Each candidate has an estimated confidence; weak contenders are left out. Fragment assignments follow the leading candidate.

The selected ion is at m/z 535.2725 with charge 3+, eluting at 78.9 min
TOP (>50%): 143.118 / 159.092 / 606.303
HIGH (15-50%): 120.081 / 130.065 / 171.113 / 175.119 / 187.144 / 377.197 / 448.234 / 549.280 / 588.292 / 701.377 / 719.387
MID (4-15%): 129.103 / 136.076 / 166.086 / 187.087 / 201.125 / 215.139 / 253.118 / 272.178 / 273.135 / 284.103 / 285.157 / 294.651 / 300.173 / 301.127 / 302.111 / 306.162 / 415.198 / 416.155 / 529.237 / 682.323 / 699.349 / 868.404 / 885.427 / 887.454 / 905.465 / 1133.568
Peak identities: 175.119 y1 +R, 306.162 y2 +M, 377.197 y3 +A, 448.234 y4 +A, 549.280 y5 +T, 606.303 y6 +G, 719.387 y7 +L, 905.465 y8 +W, 1133.568 y10 +DL, 171.113 b2 +GL, 285.157 b3 +N, 699.349 b6 +WDL, 885.427 b7 +W, 588.292 y6-H2O, 294.651 y6-H2O^2, 701.377 y7-H2O, 887.454 y8-H2O, 682.323 b6-NH3, 868.404 b7-NH3, 143.118 a2, 272.178 int(LW-CO), 273.135 int(NW-CO), 300.173 int(LW), 301.127 int(NW), 302.111 int(WD), 415.198 int(WDL), 416.155 int(NWD), 529.237 int(LNWD), 159.092 Imm-W
Peptide call: GLNWDLWLGTAAMR (very strong, 99%)
Elemental formula: C73H110N20O19S
Theoretical neutral mass: 1602.7977 Da
Precursor neutral mass: 1602.796 Da
Stretches of unproven order: G1-L2, D5-L6

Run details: The biological material was derived from Maribacter sp. MAR_2009_72. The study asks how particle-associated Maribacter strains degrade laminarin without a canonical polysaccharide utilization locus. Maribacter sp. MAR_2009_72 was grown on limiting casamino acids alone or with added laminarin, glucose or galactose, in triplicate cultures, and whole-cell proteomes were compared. Sample details: strain: MAR_2009_72 (DSM 29384); material: cells; medium: HaHa_100V with 0.3 g/L casamino acids; treatment: galactose; dose: 2 g/L; time: harvest at OD600 0.25. The digest was prepared with trypsin. For these measurements the instrument was Q Exactive HF and fragmentation was done by HCD.